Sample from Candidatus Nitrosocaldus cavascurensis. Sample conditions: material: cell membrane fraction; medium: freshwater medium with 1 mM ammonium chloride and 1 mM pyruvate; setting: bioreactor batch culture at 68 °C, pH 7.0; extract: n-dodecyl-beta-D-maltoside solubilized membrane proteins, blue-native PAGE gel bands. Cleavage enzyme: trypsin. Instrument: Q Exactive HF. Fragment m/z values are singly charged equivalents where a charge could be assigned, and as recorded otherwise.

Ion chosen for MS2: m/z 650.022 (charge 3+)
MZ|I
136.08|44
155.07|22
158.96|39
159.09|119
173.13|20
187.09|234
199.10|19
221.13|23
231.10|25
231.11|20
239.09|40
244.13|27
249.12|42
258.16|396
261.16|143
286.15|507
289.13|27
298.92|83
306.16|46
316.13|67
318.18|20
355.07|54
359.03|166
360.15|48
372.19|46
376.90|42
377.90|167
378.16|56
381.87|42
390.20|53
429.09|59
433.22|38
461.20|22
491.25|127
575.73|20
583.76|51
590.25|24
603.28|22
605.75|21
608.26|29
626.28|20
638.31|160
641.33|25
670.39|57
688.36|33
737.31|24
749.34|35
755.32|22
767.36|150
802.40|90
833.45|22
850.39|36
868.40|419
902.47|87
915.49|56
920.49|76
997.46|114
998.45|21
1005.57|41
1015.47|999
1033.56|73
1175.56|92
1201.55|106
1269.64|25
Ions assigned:
y2 +NK 261.16
y3 +E 390.20
y6 +ANL 688.36
y7 +N 802.40
y8 +L 915.49
b6 670.39
b7 +Y 833.45
b8 +S 920.49
b9 +I 1033.56
y2-NH3 244.13
y3-H2O 372.19
y3-NH3^2 187.09
b8-H2O 902.47
a9 1005.57
imm(Y) 136.08
Best match: DRILTAYSILNANLENK
ID confidence: firm
Other candidates: none close
Mods: none; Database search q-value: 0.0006; From protein: Putative membrane protein (NCAV_0243, A0A2K5AP76); Species: Candidatus Nitrosocaldus; Neutral mass: 1947.044 Da; Residues whose order the peaks leave open: D1-A6, A12-L14, N16-K17